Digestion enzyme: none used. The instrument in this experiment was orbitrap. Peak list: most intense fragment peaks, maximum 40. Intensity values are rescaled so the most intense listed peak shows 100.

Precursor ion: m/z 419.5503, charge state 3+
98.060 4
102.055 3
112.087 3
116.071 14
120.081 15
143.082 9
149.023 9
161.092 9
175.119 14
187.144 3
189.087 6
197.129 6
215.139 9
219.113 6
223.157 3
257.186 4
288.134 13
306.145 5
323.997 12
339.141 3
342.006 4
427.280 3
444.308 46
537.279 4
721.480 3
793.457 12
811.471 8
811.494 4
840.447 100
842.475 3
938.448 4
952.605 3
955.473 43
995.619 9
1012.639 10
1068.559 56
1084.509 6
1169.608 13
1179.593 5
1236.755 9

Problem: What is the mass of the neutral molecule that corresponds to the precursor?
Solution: 1255.629 Da, from (m/z − 1.00728) × 3.

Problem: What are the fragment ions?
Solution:
mz,ion
175.12,y1+
537.28,y5+
840.45,y7+
955.47,y8+
1068.56,y9+
1169.61,y10+
189.09,b2+
938.45,y8-NH3+
161.09,a2+
187.14,internal TI-CO
197.13,internal TI-H2O
215.14,internal TI
112.09,Imm-R-NH3
120.08,Imm-F

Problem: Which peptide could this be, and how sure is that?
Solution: STIDFRAGFSR
How sure: near certain, 99%

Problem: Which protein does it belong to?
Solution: Hemicentin-1 (HMCN1, Q96RW7), residues 315 to 325.